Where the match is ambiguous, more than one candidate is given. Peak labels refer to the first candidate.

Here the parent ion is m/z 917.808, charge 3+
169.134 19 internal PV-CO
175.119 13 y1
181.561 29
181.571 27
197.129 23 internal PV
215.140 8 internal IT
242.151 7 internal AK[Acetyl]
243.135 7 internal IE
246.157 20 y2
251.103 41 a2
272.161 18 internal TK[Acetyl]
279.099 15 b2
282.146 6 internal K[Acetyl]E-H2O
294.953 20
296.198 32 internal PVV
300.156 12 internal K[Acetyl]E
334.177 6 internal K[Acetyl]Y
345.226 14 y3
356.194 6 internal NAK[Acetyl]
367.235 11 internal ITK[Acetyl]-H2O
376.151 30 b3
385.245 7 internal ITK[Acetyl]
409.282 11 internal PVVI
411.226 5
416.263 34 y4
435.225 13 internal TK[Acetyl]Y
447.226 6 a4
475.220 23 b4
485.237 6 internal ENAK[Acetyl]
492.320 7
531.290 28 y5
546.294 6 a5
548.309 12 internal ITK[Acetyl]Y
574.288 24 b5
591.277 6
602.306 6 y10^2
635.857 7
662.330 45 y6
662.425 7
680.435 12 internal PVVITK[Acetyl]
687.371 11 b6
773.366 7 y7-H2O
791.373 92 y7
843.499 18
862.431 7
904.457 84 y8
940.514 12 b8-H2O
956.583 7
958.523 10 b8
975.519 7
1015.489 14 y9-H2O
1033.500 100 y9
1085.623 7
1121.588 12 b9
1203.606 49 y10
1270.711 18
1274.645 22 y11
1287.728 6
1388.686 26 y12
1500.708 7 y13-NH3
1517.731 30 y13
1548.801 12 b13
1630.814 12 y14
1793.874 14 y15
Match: DYPVVITK[Acetyl]YIENAK[Acetyl]EIEMDAVAR [fairly high]
Formula: C123H195N29O40S | Explained intensity: 85% | Cleavages seen: 20 of 22 | From protein: Multifunctional protein URA2 (URA2, P07259) | Position in protein: 1167-1189 | Species: Saccharomyces cerevisiae | Measured neutral mass: 2750.402 Da

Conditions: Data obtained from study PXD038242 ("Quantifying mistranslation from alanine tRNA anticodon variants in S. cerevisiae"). In terms of species, the sample is from Saccharomyces cerevisiae. The sample: material: cells; medium: medium lacking leucine and uracil. Cleavage enzyme: trypsin. Run on Orbitrap Eclipse, fragmented with HCD.